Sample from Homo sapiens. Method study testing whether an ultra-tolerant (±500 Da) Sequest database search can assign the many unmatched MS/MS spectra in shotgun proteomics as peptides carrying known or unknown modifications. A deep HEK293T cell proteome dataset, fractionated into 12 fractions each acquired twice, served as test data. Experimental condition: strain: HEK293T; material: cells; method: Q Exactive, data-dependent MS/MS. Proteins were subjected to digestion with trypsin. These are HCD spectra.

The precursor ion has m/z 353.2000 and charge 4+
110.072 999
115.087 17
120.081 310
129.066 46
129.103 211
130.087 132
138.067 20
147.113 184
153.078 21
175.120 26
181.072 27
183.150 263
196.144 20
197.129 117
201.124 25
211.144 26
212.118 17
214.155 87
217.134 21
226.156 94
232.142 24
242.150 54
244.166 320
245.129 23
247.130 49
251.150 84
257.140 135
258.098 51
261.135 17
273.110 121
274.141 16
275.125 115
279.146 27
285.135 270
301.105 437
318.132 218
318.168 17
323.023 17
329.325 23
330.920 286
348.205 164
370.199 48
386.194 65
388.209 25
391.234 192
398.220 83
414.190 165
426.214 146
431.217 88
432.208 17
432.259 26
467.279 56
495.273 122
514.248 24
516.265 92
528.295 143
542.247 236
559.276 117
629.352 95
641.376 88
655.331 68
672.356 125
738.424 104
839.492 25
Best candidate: (carb)-HHLQIPIHFPK 99%
Stretches of unproven order: none
Marked peaks: 110.072 [imm(H)] | 120.081 [imm(F)] | 129.103 [y1-H2O] | 130.087 [y1-NH3] | 147.113 [y1] | 153.078 [a1] | 181.072 [b1] | 183.150 [internal IP-CO] | 211.144 [internal IP] | 214.155 [internal LQ-CO] | 217.134 [internal FP-CO] | 226.156 [y2-H2O] | 242.150 [internal LQ] | 244.166 [y2] | 245.129 [internal FP] | 251.150 [internal HL] | 257.140 [b6^3+] | 285.135 [internal HF] | 318.132 [b2] | 348.205 [internal PIH] | 391.234 [y3] | 398.220 [internal IHF] | 431.217 [b3] | 495.273 [internal PIHF] | 528.295 [y4] | 542.247 [b4-NH3] | 559.276 [b4] | 641.376 [y5] | 655.331 [b5-NH3] | 672.356 [b5] | 738.424 [y6]